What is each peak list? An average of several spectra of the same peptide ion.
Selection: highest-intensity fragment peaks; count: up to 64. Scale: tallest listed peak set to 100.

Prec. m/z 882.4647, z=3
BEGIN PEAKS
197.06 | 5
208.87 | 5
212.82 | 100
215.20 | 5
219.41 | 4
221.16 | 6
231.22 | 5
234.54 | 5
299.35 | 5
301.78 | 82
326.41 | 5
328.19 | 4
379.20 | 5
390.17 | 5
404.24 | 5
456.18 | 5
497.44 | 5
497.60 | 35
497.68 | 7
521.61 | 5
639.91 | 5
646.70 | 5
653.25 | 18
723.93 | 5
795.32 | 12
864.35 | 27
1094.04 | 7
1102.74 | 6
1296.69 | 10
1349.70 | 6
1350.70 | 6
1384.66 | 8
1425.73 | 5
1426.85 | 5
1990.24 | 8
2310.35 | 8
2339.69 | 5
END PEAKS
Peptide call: LPLYHLHAAGFEFEVATISGLMTK
Chance of being right: 0.60
Marked peaks: y3 at 379.20 | y12 at 1296.69 | b12 at 1349.70 | b12 isotope at 1350.70 | y13 at 1425.73

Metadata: Sample from Escherichia coli. Tandem mass spectra were obtained by HCD.